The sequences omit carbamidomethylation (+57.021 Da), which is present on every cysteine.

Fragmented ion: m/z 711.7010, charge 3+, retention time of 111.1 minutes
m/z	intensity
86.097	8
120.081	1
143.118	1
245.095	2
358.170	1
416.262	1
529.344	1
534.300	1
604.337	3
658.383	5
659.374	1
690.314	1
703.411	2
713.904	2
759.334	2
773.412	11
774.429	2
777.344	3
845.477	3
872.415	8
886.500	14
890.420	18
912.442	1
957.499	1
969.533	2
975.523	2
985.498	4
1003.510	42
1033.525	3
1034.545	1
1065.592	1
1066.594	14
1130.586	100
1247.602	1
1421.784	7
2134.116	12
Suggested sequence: FGLEGGESLIPM[Oxidation]LDELIQR
Estimated confidence: high
Runners-up: none close
Molecular formula: C94H153N23O31S
Calculated mass: 2132.0824 Da
Mass error: -0.6 ppm
Matched intensity: 85%
Bond coverage: 10 of 18
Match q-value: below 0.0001
Residues the ladder does not order: F1-E7, I17-R19
Identified fragments:
86.097	8	immonium L/I
120.081	1	immonium F
143.118	1	none
245.095	2	int PM[Oxidation]
358.170	1	none
416.262	1	y3
529.344	1	y4
534.300	1	none
604.337	3	none
658.383	5	y5
659.374	1	none
690.314	1	b7
703.411	2	none
713.904	2	none
759.334	2	b8-H2O
773.412	11	y6
774.429	2	none
777.344	3	b8
845.477	3	none
872.415	8	b9-H2O
886.500	14	y7
890.420	18	b9
912.442	1	none
957.499	1	none
969.533	2	y8-CH4SO
975.523	2	none
985.498	4	b10-H2O
1003.510	42	b10
1033.525	3	y8
1034.545	1	none
1065.592	1	none
1066.594	14	y9-CH4SO
1130.586	100	y9
1247.602	1	b12
1421.784	7	none
2134.116	12	none

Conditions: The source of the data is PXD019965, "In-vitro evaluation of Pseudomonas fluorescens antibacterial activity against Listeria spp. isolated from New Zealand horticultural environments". The material is from Pseudomonas fluorescens. Recorded for this sample: material: cells; medium: BHI broth; time: 24 h growth; extract: whole-cell lysate, tryptic digest. The sample was digested using trypsin. Instrument for these spectra: TripleTOF 6600.